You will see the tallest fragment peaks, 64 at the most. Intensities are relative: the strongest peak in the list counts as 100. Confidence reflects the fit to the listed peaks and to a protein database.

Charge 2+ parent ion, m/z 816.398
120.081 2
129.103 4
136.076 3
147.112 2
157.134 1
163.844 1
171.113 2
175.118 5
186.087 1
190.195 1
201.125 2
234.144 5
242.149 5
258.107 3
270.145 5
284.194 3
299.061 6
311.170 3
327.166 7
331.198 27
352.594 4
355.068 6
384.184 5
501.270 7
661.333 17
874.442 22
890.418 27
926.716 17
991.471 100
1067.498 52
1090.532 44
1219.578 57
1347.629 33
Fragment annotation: y1 +K 147.112, y2 +S 234.144, y3 +P 331.198, y6 +GC[Carbamidomethyl]I 661.333, y8 +NV 874.442, b3 +[Formyl]-GAL 270.145, b4 +G 327.166, b5 +G 384.184, y1-18 129.103, a3 242.149
Best match: [Formyl]-GALGGTC[Carbamidomethyl]LNVGC[Carbamidomethyl]IPSK
Certainty: fairly high, 85%
Mods: formylation on the N-terminus, carbamidomethylation on C7 and carbamidomethylation on C12
Molecular formula: C67H114N20O23S2
Share of listed intensity explained: 20%
Backbone bonds with an ion: 8 of 15
Source protein: Dihydrolipoyl dehydrogenase (CHLRE_18g749847v5, A8J1T4)
Residues: 70-85
Protein's organism: Chlamydomonas reinhardtii
Measured neutral mass: 1630.781 Da

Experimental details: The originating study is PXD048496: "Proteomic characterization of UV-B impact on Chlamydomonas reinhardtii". In terms of species, the sample is from Chlamydomonas reinhardtii. The study examines how UV-B exposure changes the proteome of the green alga Chlamydomonas reinhardtii, with attention to photoprotection and light-harvesting complex proteins. Cells were exposed to UV-B or kept under a UV-B-blocking filter, both under dim white light, for 16 h, in three biological replicates each. Sample details: material: cells, membrane-enriched pellet; treatment: UV-B; time: 16 h; medium: High Salt Medium. Protein digestion was performed with trypsin. Which instrument? Q Exactive HF.